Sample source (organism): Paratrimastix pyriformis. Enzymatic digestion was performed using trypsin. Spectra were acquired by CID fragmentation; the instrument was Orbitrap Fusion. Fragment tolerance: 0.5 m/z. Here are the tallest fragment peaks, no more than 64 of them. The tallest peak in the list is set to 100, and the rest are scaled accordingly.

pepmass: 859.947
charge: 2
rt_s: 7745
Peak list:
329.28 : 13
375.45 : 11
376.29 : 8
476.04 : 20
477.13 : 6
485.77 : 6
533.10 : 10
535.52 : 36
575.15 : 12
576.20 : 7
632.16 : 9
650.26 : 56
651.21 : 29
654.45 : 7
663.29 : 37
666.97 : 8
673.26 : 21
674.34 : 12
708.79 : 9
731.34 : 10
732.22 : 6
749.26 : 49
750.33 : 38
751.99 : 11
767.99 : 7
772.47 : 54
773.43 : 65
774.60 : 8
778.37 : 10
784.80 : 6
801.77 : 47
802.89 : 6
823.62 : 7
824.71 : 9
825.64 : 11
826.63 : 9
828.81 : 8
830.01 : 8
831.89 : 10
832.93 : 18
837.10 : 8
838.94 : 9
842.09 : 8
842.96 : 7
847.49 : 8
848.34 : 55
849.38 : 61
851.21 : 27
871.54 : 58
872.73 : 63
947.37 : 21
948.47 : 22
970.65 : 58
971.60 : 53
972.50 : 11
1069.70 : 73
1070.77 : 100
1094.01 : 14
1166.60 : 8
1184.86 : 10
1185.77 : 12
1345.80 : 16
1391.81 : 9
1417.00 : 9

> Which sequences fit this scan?
[TMT6plex]-VTDGAVVVVDC[Carbamidomethyl]AEGV
Posterior probability: 99%

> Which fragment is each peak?
b1 329.28, y4 375.45, y5 535.52, y6-18 632.16, y6 650.26, y6 isotope 651.21, b5 673.26, b5 isotope 674.34, y7-18 731.34, y7 749.26, b6 772.47, y8 848.34, precursor-18(2+) 851.21, b7 871.54, y9 947.37, b8 970.65, b9 1069.70, b10-18 1166.60, b10 1184.86

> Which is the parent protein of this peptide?
Elongation factor 2 (PAPYR_8680, A0ABQ8UCI6), residues 182 to 196.

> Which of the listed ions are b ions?
b1, b5, b6, b7, b8, b9 and b10.

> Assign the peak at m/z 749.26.
The signal at m/z 749.26 corresponds to y7, namely the last 7 residues (VDCAEGV), charge 1+.

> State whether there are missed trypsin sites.
No missed sites.